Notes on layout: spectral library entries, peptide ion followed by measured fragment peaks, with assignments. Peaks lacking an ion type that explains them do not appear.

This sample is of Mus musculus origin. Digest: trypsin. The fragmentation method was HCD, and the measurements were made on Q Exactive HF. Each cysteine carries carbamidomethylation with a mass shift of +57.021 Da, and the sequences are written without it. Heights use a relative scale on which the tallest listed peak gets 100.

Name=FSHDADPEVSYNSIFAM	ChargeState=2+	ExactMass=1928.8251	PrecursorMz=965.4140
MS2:
(120.081 100%) (immonium F)
(136.075 79%) (immonium Y)
(150.057 34%) (y(1))
(173.128 12%) (SI-CO internal)
(183.113 5%) (SI-H2O internal)
(184.071 12%) (NS-H2O internal)
(185.091 5%) (DP-CO internal)
(191.117 44%) (FA-CO internal)
(199.108 7%) (PE-CO internal)
(201.122 24%) (SI internal)
(202.082 17%) (NS internal)
(213.086 4%) (DP internal)
(219.112 66%) (FA internal)
(221.094 30%) (y(2))
(223.107 22%) (SY-CO internal)
(225.097 5%) (SH internal)
(227.101 33%) (PE internal)
(233.092 4%) (SY-H2O internal)
(233.164 6%) (IF-CO internal)
(251.101 18%) (SY internal)
(253.092 11%) (HD internal)
(261.159 15%) (IF internal)
(278.113 12%) (YN internal)
(297.154 6%) (NSI-H2O internal)
(315.166 6%) (NSI internal)
(326.171 18%) (PEV internal)
(340.124 4%) (SHD internal)
(342.129 6%) (DPE internal)
(347.132 22%) (SYN-H2O internal)
(348.190 6%) (SIF internal)
(354.155 5%) (b(3)-H2O)
(365.144 21%) (SYN internal)
(368.163 15%) (y(3))
(372.165 12%) (b(3))
(439.155 33%) (HDAD internal)
(452.178 12%) (SYNS internal)
(487.191 16%) (b(4))
(499.714 5%) (b(9)²⁺)
(534.225 14%) (b(10)-H2O²⁺)
(543.230 4%) (b(10)²⁺)
(558.234 18%) (b(5))
(655.244 4%) (b(6)-H2O)
(673.253 83%) (b(6))
(690.307 3%) (PEVSYN internal)
(716.298 16%) (b(13)-H2O²⁺)
(725.299 11%) (b(13)²⁺)
(899.341 35%) (b(8))
(980.411 5%) (b(9)-H2O)
(998.419 54%) (b(9))
(1067.442 27%) (b(10)-H2O)
(1085.451 23%) (b(10))
(1230.488 6%) (b(11)-H2O)
(1248.508 7%) (b(11))
(1431.568 21%) (b(13)-H2O)
(1449.589 7%) (b(13))
(1544.648 4%) (b(14)-H2O)
(1562.691 5%) (b(14))
END
Assignment confidence: 99%

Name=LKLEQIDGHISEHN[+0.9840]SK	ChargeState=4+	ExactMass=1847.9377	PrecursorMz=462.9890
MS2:
(129.102 100%) (y(1)-H2O)
(130.086 15%) (y(1)-NH3)
(147.112 19%) (y(1))
(216.134 4%) (y(2)-H2O)
(234.144 34%) (y(2))
(242.185 10%) (b(2))
(310.113 11%) (DGH internal)
(337.159 3%) (y(9)³⁺)
(349.171 15%) (y(3))
(355.270 3%) (b(3))
(395.204 3%) (GHIS internal)
(423.196 5%) (IDGH internal)
(468.221 4%) (y(4)-H2O)
(469.167 6%) (SEHN[+0.9840] internal)
(476.726 3%) (y(8)²⁺)
(486.228 8%) (y(4))
(505.232 5%) (y(9)²⁺)
(539.264 6%) (b(14)³⁺)
(562.750 6%) (y(10)²⁺)
(619.301 3%) (y(11)²⁺)
(674.809 3%) (y(12)-NH3²⁺)
(684.300 3%) (y(6)-H2O)
(702.297 11%) (y(6))
(815.384 7%) (y(7))
END
Assignment confidence: 99%